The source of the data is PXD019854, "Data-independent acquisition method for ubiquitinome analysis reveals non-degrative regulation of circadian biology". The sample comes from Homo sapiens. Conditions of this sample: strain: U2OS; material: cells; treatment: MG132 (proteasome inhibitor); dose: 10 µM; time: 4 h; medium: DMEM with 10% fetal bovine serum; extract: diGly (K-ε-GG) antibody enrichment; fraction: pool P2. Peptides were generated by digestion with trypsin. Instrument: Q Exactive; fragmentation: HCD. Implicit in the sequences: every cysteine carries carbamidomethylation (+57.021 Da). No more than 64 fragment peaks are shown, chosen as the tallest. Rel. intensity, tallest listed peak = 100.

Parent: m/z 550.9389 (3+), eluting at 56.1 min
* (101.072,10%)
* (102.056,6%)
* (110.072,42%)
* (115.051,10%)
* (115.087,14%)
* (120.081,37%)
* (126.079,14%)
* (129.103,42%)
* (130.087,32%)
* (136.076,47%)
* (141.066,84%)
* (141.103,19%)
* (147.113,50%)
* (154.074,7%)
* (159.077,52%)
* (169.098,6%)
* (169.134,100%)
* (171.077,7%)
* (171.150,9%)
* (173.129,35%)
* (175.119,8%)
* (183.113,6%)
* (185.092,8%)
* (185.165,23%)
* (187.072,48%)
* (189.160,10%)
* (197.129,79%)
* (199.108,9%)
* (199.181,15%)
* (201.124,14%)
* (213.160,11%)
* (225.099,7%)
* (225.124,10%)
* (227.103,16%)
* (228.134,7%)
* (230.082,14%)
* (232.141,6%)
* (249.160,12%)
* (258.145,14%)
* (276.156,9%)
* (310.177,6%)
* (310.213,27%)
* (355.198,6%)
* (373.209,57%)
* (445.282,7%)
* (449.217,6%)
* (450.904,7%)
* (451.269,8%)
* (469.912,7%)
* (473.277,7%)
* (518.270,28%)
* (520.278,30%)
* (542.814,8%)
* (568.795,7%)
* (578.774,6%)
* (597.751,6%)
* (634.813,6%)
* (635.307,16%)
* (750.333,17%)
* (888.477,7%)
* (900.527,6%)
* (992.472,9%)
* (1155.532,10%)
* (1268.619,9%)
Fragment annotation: 147.11 [y1]; 276.16 [y2]; 373.21 [y3]; 520.28 [y4]; 635.31 [y5]; 750.33 [y6]; 992.47 [y7]; 1155.53 [y8]; 1268.62 [y9]; 634.81 [y9(2+)]; 187.07 [b2]; 129.10 [y1-H2O]; 130.09 [y1-NH3]; 258.15 [y2-H2O]; 355.20 [y3-H2O]; 159.08 [a2]; 310.21 [PVL internal]; 473.28 [PVLY internal]; 102.06 [imm(E)]; 120.08 [imm(F)]; 136.08 [imm(Y)]
ID: ADPVLYK[GG]DDFPEK (0.99)
Elemental formula: C75H111N17O25; Calculated monoisotopic mass: 1649.7937 Da; Precursor mass error: +0.7 ppm; Bonds covered: 10 of 12; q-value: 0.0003; Source protein: Exostosin-2 (EXT2, Q93063); Residues: 696-708; Order not fixed by the main ion series: A1-D2, P3-V4